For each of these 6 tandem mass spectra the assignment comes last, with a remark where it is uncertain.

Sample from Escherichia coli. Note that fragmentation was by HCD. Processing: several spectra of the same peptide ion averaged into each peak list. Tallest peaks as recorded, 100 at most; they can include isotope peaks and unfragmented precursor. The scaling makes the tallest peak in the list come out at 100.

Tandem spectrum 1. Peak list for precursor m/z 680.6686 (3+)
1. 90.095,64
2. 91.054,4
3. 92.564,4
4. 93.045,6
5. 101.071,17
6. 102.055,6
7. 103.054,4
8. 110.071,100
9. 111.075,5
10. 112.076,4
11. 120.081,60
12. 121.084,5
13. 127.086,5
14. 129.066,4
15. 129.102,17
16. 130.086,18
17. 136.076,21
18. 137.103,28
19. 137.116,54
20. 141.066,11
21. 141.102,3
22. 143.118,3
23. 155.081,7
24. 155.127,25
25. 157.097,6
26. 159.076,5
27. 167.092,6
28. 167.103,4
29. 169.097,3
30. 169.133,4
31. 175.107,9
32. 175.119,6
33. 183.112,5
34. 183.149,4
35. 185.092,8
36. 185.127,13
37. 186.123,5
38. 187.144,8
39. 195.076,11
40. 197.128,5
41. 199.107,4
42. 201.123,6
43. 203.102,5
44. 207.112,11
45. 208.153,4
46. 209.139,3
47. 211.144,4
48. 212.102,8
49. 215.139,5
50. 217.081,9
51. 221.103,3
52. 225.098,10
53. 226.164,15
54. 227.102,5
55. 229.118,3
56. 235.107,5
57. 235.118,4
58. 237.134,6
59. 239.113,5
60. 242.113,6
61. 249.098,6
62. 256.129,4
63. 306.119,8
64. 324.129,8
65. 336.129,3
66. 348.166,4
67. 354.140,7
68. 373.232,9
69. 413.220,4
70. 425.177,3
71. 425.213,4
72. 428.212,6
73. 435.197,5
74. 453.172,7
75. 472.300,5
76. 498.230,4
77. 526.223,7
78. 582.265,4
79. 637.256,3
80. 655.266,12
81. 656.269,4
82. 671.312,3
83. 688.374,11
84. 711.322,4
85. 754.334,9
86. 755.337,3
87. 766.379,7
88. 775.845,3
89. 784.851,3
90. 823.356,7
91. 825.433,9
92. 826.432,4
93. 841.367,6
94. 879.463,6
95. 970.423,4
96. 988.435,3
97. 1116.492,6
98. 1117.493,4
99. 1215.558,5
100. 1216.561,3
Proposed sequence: TTGEHEVSFQVHSEVFAK(+8.01)
Probability correct: 99%
Modified residues: a heavy SILAC label on K18; Calculated mass: 2038.9840 Da; Matched intensity: 54%; Protein: Large ribosomal subunit protein bL9 (rplI, P0A7R1); Residues: 124-141; Species: Escherichia coli; Stretches of unproven order: G3-H5, S13-E14
Assignments: 155.127 (y1), 226.164 (y2), 373.232 (y3), 472.300 (y4), 688.374 (y6), 825.433 (y7), 413.220 (y7++), 203.102 (b2), 526.223 (b5), 655.266 (b6), 754.334 (b7), 841.367 (b8), 988.435 (b9), 1116.492 (b10), 1215.558 (b11), 784.851 (b14++), 137.116 (y1-H2O), 208.153 (y2-H2O), 209.139 (y2-NH3), 185.092 (b2-H2O), 242.113 (b3-H2O), 637.256 (b6-H2O), 823.356 (b8-H2O), 970.423 (b9-H2O), 711.322 (b13-H2O++), 775.845 (b14-H2O++), 175.107 (a2), 498.230 (a5), 306.119 (int. GEH-H2O), 324.129 (int. GEH), 336.129 (int. HSE-H2O), 354.140 (int. HSE), 425.177 (int. TGEH), 453.172 (int. GEHE), 101.071 (imm Q), 102.055 (imm E), 110.071 (imm H), 120.081 (imm F), 111.075 (imm H iso1), 121.084 (imm F iso1), 656.269 (b6 iso1), 755.337 (b7 iso1), 826.432 (y7 iso1), 1117.493 (b10 iso1), 1216.561 (b11 iso1)

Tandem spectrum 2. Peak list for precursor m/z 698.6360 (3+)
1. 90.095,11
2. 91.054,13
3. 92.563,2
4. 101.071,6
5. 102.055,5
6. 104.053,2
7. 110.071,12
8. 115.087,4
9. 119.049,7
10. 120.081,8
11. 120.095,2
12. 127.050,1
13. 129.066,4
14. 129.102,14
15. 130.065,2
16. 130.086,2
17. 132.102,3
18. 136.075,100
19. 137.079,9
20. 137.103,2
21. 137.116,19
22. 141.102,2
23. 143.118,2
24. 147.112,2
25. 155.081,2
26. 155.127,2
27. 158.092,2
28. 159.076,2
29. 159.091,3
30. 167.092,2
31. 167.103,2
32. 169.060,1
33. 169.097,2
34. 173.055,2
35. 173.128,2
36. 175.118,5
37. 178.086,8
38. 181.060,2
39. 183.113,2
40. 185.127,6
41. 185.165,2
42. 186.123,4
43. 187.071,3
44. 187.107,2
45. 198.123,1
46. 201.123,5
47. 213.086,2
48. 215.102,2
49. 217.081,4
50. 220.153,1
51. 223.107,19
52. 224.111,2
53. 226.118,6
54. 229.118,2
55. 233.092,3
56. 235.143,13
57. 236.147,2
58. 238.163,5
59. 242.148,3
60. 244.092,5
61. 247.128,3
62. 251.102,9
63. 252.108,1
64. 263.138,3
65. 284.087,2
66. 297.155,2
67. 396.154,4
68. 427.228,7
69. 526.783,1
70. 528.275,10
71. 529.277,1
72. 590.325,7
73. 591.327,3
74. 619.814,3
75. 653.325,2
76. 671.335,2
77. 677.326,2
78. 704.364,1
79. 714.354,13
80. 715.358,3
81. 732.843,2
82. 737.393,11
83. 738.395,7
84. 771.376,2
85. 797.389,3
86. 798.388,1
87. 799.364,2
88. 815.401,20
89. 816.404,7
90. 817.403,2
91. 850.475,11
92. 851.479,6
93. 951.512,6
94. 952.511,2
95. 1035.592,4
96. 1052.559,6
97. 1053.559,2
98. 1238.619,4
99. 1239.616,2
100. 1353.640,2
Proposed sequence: YSYVDEN(+0.98)GETK(+0.98)TWTGQ(+0.98)GR
Probability correct: 45%
Also possible: YSYVDEN(+0.98)GETK(+0.98)TWTGQGR(+0.98), probability 10%
These differ only in where the modification sits.
Assignments for the leading candidate: 175.118 (y1), 251.102 (b2), 158.092 (y1-NH3), 233.092 (b2-H2O), 396.154 (b3-H2O), 223.107 (a2), 244.092 (int. GQ(+0.98)G), 102.055 (imm E), 136.075 (imm Y), 159.091 (imm W), 137.079 (imm Y iso1), 224.111 (a2 iso1), 252.108 (b2 iso1)

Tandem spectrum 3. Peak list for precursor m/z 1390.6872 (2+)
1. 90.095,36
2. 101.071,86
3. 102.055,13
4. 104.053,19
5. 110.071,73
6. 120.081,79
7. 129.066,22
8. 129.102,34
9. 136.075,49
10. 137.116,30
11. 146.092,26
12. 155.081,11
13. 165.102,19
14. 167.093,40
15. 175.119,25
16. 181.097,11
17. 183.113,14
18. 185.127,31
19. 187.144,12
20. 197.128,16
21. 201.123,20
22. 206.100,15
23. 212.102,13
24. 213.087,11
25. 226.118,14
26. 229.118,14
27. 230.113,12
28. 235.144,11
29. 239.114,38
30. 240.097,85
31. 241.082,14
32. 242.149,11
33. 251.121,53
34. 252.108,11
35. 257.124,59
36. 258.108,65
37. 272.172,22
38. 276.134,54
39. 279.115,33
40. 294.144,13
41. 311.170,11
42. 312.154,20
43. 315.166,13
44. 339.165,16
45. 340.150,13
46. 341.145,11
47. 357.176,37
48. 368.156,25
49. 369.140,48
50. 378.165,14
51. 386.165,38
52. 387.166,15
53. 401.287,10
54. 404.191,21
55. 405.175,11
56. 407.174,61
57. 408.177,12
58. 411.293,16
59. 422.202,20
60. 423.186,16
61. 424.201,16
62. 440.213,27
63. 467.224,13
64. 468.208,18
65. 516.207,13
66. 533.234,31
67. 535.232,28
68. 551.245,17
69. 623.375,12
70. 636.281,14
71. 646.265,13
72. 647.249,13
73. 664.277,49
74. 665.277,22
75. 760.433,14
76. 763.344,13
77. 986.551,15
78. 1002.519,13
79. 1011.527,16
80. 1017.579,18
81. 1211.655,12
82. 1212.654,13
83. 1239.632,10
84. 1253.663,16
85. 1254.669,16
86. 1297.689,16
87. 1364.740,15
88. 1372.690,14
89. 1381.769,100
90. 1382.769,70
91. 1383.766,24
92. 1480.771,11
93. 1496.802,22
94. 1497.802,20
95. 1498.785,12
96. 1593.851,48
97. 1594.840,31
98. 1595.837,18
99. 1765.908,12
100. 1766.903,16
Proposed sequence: MFQQEVTITAPNGLHTR(+47.98)PAAQF(+47.98)VK
Probability correct: 60%
Assignments: 279.115 (b2), 407.174 (b3), 535.232 (b4), 664.277 (b5), 763.344 (b6), 129.102 (y1-H2O), 646.265 (b5-H2O), 647.249 (b5-NH3), 251.121 (a2), 636.281 (a5), 101.071 (imm Q), 102.055 (imm E), 104.053 (imm M), 110.071 (imm H), 120.081 (imm F), 408.177 (b3 iso1), 665.277 (b5 iso1)

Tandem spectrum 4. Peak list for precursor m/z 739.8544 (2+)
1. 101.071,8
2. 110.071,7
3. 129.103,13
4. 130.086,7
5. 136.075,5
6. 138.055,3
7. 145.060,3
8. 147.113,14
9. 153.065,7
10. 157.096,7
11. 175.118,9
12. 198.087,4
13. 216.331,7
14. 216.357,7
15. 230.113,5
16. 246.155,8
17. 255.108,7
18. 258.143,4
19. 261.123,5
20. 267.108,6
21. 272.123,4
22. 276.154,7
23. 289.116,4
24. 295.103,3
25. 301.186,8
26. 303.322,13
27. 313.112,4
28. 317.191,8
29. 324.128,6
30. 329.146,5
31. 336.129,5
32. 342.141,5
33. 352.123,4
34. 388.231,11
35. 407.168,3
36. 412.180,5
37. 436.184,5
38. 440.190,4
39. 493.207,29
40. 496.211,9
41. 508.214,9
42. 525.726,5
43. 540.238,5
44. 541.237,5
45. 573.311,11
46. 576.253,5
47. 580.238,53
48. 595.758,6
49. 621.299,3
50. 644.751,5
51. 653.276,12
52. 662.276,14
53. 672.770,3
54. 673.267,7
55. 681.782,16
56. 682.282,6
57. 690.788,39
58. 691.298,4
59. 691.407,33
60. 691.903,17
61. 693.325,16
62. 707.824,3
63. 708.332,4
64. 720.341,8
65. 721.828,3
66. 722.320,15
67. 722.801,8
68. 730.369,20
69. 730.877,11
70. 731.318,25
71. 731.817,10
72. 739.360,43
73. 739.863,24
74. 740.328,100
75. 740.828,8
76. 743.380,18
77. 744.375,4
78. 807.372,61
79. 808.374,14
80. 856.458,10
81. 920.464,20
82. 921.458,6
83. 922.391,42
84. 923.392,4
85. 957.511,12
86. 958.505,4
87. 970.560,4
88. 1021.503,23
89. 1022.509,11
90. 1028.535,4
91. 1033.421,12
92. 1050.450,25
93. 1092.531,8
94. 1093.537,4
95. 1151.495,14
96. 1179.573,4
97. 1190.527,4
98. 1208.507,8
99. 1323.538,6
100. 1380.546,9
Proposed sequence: (+57.02)-AGGGSATLSM(+15.99)GQAAAR
Probability correct: 99%
Modified residues: carbamidomethylation on the N-terminus and oxidation on M10; Calculated mass: 1477.6943 Da; Matched intensity: 23%; Protein: Malate dehydrogenase (mdh, P61889); Residues: 218-233; Species: Escherichia coli; Stretches of unproven order: A1-G4, G11-Q12
Assignments: 175.118 (y1), 246.155 (y2), 317.191 (y3), 388.231 (y4), 573.311 (y6), 720.341 (y7), 807.372 (y8), 920.464 (y9), 1021.503 (y10), 1092.531 (y11), 1179.573 (y12), 743.380 (y8-CH4SO), 856.458 (y9-CH4SO), 957.511 (y10-CH4SO), 1028.535 (y11-CH4SO), 440.190 (b6-H2O), 101.071 (a1), 744.375 (y8-CH4SO iso1), 808.374 (y8 iso1), 921.458 (y9 iso1), 958.505 (y10-CH4SO iso1), 1022.509 (y10 iso1), 1093.537 (y11 iso1)

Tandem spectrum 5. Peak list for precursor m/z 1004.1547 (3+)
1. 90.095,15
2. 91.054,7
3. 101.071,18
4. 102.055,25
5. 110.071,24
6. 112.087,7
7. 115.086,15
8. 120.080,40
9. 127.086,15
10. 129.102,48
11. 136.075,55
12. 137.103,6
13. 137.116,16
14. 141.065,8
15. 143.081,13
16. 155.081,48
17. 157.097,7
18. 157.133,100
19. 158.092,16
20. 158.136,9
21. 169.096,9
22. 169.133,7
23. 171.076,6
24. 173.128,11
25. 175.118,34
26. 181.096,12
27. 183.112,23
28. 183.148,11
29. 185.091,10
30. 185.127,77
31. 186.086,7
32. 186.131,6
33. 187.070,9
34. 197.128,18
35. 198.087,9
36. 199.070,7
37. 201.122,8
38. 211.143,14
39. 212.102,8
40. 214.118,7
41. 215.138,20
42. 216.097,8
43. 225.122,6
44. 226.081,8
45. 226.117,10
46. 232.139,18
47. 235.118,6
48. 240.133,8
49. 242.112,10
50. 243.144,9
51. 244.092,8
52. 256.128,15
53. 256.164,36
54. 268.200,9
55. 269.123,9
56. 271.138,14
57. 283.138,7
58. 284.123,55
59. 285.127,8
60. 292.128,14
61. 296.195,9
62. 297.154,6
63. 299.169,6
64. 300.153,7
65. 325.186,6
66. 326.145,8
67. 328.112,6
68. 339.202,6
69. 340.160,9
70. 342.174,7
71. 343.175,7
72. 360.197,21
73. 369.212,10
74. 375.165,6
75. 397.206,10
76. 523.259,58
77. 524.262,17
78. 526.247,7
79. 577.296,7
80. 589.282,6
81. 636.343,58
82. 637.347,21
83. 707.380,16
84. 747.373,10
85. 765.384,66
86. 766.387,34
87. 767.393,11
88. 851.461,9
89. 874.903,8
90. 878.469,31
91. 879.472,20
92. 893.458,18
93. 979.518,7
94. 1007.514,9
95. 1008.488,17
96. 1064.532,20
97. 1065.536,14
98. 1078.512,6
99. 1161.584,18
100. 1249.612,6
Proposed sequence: IAAGASAVM(+15.99)VGSMLAGTEESPGEIELYQGR
Probability correct: 55%
Also possible: IAAGASAVMVGSM(+15.99)LAGTEESPGEIELYQGR, probability 35%
These differ only in where the modification sits.
Protein: Inosine-5'-monophosphate dehydrogenase (guaB, P0ADG7); Residues: 351-380; Species: Escherichia coli
Assignments for the leading candidate: 175.118 (y1), 232.139 (y2), 360.197 (y3), 523.259 (y4), 636.343 (y5), 765.384 (y6), 878.469 (y7), 1007.514 (y8), 1064.532 (y9), 1161.584 (y10), 185.127 (b2), 256.164 (b3), 158.092 (y1-NH3), 343.175 (y3-NH3), 747.373 (y6-H2O), 157.133 (a2), 115.086 (int. AA-CO), 127.086 (int. PG-CO), 129.102 (int. VG-CO), 143.081 (int. AA), 155.081 (int. PG), 157.097 (int. VG), 185.091 (int. SP), 186.086 (int. QG), 187.070 (int. GE), 198.087 (int. GAS-H2O), 216.097 (int. GAS), 242.112 (int. SPG), 271.138 (int. AAGA), 284.123 (int. PGE), 292.128 (int. YQ), 300.153 (int. GEI), 375.165 (int. VGSM), 397.206 (int. PGEI), 526.247 (int. PGEIE), 101.071 (imm Q), 102.055 (imm E), 112.087 (imm R-NH3), 136.075 (imm Y), 158.136 (a2 iso1), 186.131 (b2 iso1), 285.127 (int. PGE iso1), 524.262 (y4 iso1), 637.347 (y5 iso1), 766.387 (y6 iso1), 767.393 (y6 iso2), 879.472 (y7 iso1), 1065.536 (y9 iso1)

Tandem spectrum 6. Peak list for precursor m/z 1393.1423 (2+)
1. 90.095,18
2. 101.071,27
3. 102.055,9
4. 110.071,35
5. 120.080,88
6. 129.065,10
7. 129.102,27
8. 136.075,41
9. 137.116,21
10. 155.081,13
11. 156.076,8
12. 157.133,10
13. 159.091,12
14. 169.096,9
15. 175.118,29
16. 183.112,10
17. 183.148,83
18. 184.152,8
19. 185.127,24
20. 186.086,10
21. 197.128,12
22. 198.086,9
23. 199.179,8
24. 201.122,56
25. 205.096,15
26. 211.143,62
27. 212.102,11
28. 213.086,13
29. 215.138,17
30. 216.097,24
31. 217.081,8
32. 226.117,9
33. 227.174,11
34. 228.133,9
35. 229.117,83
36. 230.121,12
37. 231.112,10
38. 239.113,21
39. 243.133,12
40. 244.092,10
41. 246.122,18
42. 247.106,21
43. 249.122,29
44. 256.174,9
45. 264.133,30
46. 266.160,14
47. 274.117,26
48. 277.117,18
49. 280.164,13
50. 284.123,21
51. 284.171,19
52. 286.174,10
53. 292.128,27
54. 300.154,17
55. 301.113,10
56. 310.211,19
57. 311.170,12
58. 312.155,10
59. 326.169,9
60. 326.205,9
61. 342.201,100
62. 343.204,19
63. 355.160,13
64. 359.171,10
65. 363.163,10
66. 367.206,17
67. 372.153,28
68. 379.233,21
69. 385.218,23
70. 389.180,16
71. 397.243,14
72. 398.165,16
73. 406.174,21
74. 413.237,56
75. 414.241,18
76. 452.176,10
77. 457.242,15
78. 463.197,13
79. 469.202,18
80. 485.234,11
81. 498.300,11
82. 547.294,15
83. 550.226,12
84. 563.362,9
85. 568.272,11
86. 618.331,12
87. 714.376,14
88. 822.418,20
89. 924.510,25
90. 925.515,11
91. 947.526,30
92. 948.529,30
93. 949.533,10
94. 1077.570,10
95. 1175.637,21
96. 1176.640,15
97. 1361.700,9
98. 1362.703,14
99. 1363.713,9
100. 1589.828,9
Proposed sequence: EFFGSSQLSQF(+0.98)MDQNNPLSEITHK
Probability correct: 90%
Modified residues: deamidation on F11; Calculated mass: 2784.2701 Da; Matched intensity: 21%; Protein: DNA-directed RNA polymerase subunit beta (rpoB, P0A8V2); Residues: 504-527; Species: Escherichia coli; Stretches of unproven order: E1-F2, F3-N16, P17-L18, S19-E20, H23-K24
Assignments: 284.171 (y2), 385.218 (y3), 498.300 (y4), 714.376 (y6), 924.510 (y8), 277.117 (b2), 129.102 (y1-H2O), 266.160 (y2-H2O), 367.206 (y3-H2O), 406.174 (b3-H2O), 463.197 (b4-H2O), 550.226 (b5-H2O), 102.055 (a1), 249.122 (a2), 101.071 (imm Q), 110.071 (imm H), 120.080 (imm F), 925.515 (y8 iso1)